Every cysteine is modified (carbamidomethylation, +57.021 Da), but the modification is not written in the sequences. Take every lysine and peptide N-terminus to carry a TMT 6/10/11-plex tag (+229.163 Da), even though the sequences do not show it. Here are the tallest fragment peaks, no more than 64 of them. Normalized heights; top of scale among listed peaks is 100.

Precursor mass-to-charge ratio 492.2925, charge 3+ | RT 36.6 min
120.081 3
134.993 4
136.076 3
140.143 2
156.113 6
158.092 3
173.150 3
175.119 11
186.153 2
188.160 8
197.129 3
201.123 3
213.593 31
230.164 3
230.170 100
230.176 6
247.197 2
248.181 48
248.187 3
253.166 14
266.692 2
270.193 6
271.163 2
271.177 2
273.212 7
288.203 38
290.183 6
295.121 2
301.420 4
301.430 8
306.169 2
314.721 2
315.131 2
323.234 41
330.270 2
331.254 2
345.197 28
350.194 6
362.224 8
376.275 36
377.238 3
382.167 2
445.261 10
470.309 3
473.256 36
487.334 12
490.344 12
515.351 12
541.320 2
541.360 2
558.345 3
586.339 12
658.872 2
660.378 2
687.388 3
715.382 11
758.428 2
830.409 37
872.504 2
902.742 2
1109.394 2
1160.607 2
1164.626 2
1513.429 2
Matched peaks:
m/z 376.275: y1 +K
m/z 266.692: y2^2 +R
m/z 323.234: y3^2 +L
m/z 345.197: b1 +D
m/z 473.256: b2 +Q
m/z 586.339: b3 +L
m/z 715.382: b4 +E
m/z 830.409: b5 +D
m/z 515.351: y2-17
m/z 314.721: y3-17^2
m/z 872.504: y5-17
m/z 558.345: a3
m/z 687.388: a4
m/z 230.170: cleaved tag
Top candidate: DQLEDLRK
Match confidence: firm, 99%
Molecular formula: C58[13C]8H113N15[15N]2O20; Precursor error: -0.0 ppm; Share of listed intensity explained: 51%; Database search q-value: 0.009; Taxon: Mus musculus; Observed mass: 1473.856 Da

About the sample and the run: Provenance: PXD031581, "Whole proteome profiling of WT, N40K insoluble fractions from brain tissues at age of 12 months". The sample was obtained from Mus musculus. The sample: run type: fraction series; material: hippocampus; time: 12 months of age; extract: RIPA-insoluble fraction (8 M urea, 2% SDS); tmt mix: wild type and N40K transgenic; fraction: 34. Proteins were digested with trypsin. Instrument: Q Exactive HF; fragmentation: HCD.